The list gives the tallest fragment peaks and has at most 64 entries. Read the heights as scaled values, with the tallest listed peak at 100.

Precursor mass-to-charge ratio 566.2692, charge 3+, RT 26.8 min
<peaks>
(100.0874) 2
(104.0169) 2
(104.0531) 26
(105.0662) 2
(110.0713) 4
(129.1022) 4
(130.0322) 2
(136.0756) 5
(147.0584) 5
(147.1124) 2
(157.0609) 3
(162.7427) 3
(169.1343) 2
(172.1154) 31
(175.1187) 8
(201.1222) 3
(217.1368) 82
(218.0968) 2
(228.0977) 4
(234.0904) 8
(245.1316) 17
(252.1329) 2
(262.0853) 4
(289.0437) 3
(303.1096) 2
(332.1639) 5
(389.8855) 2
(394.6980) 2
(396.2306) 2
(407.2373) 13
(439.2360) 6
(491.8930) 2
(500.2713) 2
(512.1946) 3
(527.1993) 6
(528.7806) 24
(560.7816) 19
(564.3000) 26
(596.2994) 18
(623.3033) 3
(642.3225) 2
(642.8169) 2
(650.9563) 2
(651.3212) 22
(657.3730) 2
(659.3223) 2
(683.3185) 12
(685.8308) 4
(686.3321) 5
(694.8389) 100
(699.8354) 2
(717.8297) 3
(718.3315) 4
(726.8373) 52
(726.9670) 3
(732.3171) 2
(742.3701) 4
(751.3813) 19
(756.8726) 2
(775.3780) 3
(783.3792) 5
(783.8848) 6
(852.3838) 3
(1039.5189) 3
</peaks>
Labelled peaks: 175.1187 y1 +R, 439.2360 y7²⁺, 560.7816 y10²⁺ +GAD, 596.2994 y11²⁺ +A, 683.3185 y12²⁺ +C(+71.04), 726.8373 y13²⁺ +S, 783.3792 y14²⁺ +L, 245.1316 b2 +ML, 332.1639 b3 +S, 407.2373 y7-CH4SO²⁺, 528.7806 y10-CH4SO²⁺, 564.3000 y11-CH4SO²⁺, 651.3212 y12-CH4SO²⁺, 694.8389 y13-CH4SO²⁺, 717.8297 y13-H2O²⁺, 751.3813 y14-CH4SO²⁺, 217.1368 a2, 201.1222 internal LS, 234.0904 internal SC(+71.04)-CO, 262.0853 internal SC(+71.04), 303.1096 internal C(+71.04)AG, 104.0531 imm. M, 718.3315 y13-H2O²⁺ 13C, 783.8848 y14²⁺ 13C
ID: MLSC(+71.04)AGADRLQTGM(+15.99)R - 0.90
Modified residues: propionamide on C4 and oxidation on M14
Molecular formula: C66H117N23O23S3
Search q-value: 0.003
Neutral mass: 1695.786 Da
Residues the ladder does not order: G6-D8, R9-M14

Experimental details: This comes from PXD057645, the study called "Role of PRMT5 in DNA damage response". The sample material stems from Homo sapiens. Sample conditions: treatment: untreated. Proteins were proteolysed with trypsin. The measurements used Orbitrap Exploris 240 as the mass spectrometer and HCD for fragmentation.